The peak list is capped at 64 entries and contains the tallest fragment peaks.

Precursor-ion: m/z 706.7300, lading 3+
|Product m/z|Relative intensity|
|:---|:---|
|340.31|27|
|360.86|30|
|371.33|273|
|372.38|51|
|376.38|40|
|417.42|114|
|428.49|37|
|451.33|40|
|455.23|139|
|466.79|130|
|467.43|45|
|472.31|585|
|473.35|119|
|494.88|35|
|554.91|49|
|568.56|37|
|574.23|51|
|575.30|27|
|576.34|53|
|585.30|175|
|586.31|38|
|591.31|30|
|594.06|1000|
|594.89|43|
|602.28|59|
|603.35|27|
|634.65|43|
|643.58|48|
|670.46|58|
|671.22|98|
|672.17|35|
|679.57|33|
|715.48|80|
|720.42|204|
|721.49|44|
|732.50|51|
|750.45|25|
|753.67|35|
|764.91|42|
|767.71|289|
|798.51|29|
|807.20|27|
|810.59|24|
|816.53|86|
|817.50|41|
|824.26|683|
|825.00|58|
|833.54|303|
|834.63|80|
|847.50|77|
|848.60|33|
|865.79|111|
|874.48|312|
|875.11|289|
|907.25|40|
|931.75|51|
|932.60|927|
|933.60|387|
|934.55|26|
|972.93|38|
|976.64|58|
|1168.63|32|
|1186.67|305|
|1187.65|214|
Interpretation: (+304.21)-ASQELVPIEDFITPVR
Confidence: almost certain, 99%
PTMs: an iTRAQ 8-plex tag on the N-terminus
Elemental formula: C89[13C]7H156N23[15N]O29
Monoisotopic mass: 2117.1675 Da
Precursor mass error: +0.3 ppm
Protein match: Large ribosomal subunit protein mL40 (Mrpl40, P83565)
Location: 78-93
Precursor neutral mass: 2117.168 Da
Order not shown by the fragments: S2-Q3, P7-I8, P14-R16
Peak assignments: 594.06 is y10 2+ | 932.60 is b6 | 824.26 is b12 2+ | 472.31 is y4 | 933.60 is b6 isotope | 874.48 is b13 2+ | 1186.67 is y10 | 833.54 is b5 | 767.71 is b11 2+ | 371.33 is y3 | 1187.65 is y10 isotope | 720.42 is b4 | 585.30 is y5 or y10-NH3 2+ | 455.23 is y4-NH3 | 466.79 is b6 2+ | 473.35 is y4 isotope | 417.42 is b5 2+ | 865.79 is b13-H2O 2+ | 816.53 is b5-NH3 | 715.48 is y6-NH3 | 834.63 is b5 isotope | 847.50 is y7 | 976.64 is y8 | 732.50 is y6 | 372.38 is y3 isotope | 643.58 is y11 2+ | 721.49 is b4 isotope | 817.50 is b5-NH3 isotope | 376.38 is b1 | 848.60 is y7 isotope | 1168.63 is y10-H2O | 591.31 is b3

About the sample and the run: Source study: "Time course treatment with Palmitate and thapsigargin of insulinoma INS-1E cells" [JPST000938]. The material is from Rattus rattus. Conditions of this sample: material: INS-1E insulinoma cells; strain: INS-1E. The digestion used trypsin. Recorded with CID fragmentation (instrument: LTQ Orbitrap Velos). Low-resolution MS/MS; allow 0.5 m/z on fragment masses.